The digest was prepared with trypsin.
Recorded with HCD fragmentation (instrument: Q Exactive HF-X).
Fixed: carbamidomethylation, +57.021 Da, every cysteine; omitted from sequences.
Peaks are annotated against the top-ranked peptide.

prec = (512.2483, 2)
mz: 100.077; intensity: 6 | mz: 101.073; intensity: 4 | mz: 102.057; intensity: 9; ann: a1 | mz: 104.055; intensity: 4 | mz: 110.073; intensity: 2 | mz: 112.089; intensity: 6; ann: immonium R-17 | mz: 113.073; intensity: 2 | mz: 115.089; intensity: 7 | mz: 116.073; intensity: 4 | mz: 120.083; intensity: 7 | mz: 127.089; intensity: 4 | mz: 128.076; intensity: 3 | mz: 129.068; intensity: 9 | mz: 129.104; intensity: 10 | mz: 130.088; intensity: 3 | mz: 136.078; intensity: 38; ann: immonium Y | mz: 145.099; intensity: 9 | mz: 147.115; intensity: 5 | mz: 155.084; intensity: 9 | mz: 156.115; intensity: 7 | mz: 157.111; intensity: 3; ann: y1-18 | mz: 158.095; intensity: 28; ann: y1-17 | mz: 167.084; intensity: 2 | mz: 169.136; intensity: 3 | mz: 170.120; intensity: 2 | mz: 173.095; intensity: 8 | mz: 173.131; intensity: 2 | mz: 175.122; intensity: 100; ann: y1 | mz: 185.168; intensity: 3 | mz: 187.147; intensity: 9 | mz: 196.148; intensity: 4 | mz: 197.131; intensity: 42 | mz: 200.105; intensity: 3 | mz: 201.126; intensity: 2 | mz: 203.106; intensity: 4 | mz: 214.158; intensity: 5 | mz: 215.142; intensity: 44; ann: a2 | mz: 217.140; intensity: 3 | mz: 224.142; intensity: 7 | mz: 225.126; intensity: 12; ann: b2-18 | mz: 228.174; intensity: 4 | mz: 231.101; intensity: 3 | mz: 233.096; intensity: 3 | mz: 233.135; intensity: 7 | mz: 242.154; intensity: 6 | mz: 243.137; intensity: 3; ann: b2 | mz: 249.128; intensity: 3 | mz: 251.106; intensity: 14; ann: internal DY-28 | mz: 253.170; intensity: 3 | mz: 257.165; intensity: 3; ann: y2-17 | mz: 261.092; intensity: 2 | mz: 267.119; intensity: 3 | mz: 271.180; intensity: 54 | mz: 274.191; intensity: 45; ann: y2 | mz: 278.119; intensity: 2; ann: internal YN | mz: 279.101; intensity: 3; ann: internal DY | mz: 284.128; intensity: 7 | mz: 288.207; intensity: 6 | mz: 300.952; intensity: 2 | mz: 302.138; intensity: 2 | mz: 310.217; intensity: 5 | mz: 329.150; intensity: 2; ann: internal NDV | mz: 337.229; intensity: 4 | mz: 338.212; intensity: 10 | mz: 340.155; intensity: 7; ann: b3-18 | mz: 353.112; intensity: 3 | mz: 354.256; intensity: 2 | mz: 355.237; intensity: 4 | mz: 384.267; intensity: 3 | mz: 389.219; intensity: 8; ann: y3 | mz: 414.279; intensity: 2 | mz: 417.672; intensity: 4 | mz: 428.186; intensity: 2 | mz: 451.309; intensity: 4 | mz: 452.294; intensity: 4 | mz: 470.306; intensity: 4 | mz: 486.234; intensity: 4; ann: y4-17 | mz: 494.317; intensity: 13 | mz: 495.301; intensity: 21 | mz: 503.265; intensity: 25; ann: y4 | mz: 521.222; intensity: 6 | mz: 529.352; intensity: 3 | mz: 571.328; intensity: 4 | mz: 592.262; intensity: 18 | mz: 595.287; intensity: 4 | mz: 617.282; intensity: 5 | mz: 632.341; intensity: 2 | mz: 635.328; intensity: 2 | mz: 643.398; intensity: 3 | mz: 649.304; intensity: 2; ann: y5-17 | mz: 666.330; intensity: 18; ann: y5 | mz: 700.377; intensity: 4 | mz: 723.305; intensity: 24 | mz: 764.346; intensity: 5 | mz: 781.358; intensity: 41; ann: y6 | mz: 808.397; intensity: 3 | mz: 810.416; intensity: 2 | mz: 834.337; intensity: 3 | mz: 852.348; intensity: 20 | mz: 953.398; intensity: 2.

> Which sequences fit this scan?
EIDYNDVR
Reliability: 99%

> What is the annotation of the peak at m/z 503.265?
The ion at m/z 503.265 is y4, corresponding to the last 4 residues (NDVR), charge 1+.

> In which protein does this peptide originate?
Serine hydroxymethyltransferase (glyA, A0A1D2KDI9, Brochothrix thermosphacta), residues 149 to 156.

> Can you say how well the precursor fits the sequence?
m/z (calc) = 512.2407; error = +14.8 ppm.

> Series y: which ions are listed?
y1, y2, y3, y4, y5 and y6.